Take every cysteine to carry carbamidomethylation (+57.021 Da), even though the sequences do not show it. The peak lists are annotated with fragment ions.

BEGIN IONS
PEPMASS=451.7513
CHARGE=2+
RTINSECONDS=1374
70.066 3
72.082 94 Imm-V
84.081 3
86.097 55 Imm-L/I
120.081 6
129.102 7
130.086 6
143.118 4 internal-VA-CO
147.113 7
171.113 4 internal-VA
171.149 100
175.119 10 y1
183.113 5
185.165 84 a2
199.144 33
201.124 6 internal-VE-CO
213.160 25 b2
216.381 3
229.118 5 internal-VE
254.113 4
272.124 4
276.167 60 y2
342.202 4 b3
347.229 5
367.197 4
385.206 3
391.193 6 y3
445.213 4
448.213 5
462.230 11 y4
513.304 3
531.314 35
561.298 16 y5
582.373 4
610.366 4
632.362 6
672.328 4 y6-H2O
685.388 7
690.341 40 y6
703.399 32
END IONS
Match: LVEVADTR - 99%
Mods: none; Elemental formula: C38H67N11O14; Share of listed intensity explained: 59%; Taxon: Frankia alni; Neutral mass: 901.488 Da; Order not fixed by the main ion series: L1-V2
Likely interfering peptide: VVATPSSLK [z=2] - y1 147.113 | b2 199.144 | y3 347.229 | y5 531.314 | y6 632.362 | y7 703.399

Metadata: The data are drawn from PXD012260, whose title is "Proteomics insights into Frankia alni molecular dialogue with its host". This one is from Frankia alni ACN14a. Sample conditions: strain: ACN14a. The digest was prepared with trypsin. Which instrument? Q Exactive.